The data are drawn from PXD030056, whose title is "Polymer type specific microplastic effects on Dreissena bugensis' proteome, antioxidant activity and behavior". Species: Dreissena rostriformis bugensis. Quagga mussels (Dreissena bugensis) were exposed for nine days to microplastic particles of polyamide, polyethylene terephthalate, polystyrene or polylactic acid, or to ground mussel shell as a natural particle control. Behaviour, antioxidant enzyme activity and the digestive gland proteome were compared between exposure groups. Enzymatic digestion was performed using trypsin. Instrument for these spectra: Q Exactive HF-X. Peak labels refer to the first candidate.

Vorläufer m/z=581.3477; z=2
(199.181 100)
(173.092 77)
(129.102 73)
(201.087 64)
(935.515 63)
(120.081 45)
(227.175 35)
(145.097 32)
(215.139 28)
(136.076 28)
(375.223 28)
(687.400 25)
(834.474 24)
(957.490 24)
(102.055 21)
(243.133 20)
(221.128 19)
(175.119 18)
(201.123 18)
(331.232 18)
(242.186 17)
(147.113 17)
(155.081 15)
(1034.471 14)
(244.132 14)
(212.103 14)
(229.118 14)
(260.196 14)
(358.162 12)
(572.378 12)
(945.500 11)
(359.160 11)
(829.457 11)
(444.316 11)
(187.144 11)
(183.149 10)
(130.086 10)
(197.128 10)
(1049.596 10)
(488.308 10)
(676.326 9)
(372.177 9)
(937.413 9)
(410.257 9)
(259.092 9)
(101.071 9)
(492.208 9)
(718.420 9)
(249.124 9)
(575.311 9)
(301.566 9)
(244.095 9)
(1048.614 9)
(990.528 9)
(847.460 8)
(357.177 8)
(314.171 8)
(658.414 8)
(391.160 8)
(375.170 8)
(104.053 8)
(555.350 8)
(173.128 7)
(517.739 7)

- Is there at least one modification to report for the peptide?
  No modifications to list.

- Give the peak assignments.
  147.113: y1
260.196: y2
331.232: y3
444.316: y4
572.378: y5
687.400: y6
834.474: y7
935.515: y8
1048.614: y9
227.175: b2
129.102: y1-H2O
130.086: y1-NH3
242.186: y2-H2O
555.350: y5-NH3
199.181: a2
357.177: int. DQL
391.160: int. FDQ
492.208: int. TFDQ
101.071: imm. Q
120.081: imm. F

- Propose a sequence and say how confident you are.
  ILTFDQLALK, 99%